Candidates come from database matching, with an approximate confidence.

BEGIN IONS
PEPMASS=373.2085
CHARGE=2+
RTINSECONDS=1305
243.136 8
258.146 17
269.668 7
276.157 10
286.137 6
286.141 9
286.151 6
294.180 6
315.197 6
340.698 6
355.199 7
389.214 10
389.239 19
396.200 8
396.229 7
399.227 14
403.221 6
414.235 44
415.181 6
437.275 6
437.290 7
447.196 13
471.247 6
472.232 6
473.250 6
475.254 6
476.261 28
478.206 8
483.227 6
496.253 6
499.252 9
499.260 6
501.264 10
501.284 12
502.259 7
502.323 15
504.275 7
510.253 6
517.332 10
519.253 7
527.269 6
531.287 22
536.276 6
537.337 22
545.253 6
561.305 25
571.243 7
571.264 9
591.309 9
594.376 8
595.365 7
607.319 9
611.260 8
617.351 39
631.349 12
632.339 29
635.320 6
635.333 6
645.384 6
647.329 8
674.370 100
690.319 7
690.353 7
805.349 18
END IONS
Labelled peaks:
258.146  y2-H2O
276.157  y2
286.141  internal GDI
389.239  y3
399.227  internal GDII
471.247  internal DIIE
502.323  y4
617.351  y5
674.370  y6
Candidate peptides:
#1 AGDIIEK: 0.95
Elemental formula: C32H56N8O12
Theoretical neutral mass: 744.4018 Da
Mass error: +0.9 ppm
Intensity explained: 30%
Bonds covered: 5 of 6
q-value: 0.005
Precursor neutral mass: 744.402 Da
Order not fixed by the main ion series: E6-K7

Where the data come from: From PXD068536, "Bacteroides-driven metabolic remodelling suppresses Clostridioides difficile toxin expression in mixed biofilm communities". The biological source of the sample is Phocaeicola dorei CL02T00C15. The sample: strain: CL02T00C15; medium: SAB+ broth. enzyme=trypsin. MS used: timsTOF Pro.